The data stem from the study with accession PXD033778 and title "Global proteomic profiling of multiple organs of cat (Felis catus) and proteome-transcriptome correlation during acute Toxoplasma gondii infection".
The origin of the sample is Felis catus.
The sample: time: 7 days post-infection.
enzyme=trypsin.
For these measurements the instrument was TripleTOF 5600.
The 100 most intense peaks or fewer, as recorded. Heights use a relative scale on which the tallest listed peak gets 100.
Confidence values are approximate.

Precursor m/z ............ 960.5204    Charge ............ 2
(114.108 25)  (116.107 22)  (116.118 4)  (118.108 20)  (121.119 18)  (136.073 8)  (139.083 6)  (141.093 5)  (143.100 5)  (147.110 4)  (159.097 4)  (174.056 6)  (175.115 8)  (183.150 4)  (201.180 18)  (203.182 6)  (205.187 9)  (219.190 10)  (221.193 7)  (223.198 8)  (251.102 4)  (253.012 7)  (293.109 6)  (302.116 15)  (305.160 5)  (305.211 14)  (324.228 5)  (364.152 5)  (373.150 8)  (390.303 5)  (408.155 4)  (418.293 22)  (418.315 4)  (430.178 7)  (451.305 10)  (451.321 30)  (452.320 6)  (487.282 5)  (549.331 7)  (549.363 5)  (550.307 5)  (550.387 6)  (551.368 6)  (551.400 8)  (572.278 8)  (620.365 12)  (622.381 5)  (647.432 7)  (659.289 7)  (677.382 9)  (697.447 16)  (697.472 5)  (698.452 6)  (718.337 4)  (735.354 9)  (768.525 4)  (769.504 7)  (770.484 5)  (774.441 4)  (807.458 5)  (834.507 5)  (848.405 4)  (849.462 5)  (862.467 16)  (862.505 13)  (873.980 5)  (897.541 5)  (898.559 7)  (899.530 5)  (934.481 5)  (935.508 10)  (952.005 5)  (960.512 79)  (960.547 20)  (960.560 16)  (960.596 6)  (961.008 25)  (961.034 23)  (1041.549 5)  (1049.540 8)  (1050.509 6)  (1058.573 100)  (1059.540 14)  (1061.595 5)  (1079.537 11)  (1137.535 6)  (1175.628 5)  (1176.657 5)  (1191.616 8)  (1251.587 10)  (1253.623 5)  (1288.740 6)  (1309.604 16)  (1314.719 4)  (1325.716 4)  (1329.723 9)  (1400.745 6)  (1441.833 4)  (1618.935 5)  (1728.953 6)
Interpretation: (+42.01)-MQAGK(+304.21)PILYSYFR
Probability correct: 99%
Modified residues: acetylation on the N-terminus and an iTRAQ 8-plex tag on K5
Formula: C83[13C]7H138N21[15N]O22S
Monoisotopic mass: 1919.0282 Da
Matched intensity: 40%
Bond coverage: 8 of 12
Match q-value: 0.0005
Protein match: Glutathione S-transferase zeta 1 (GSTZ1, A0ABI7ZNY7)
Species: Felis catus
Measured neutral mass: 1919.026 Da
Fragment annotation:
ion	m/z
y1+	175.12
y4+	572.28
y5+	735.35
y8+	1058.57
y10++	774.44
y11+	1618.94
y12++	873.98
b1+	174.06
b2+	302.12
b3+	373.15
b4+	430.18
b5+	862.47
y2-NH3+	305.16
y8-NH3+	1041.55
y12-H2O+	1728.95
prec-NH3++	952.01
prec++	960.51
internal PIL	324.23
imm Y	136.07
intact tag	305.21
reporter ion	114.11
reporter ion	116.11
reporter ion	116.12
reporter ion	118.11
reporter ion	121.12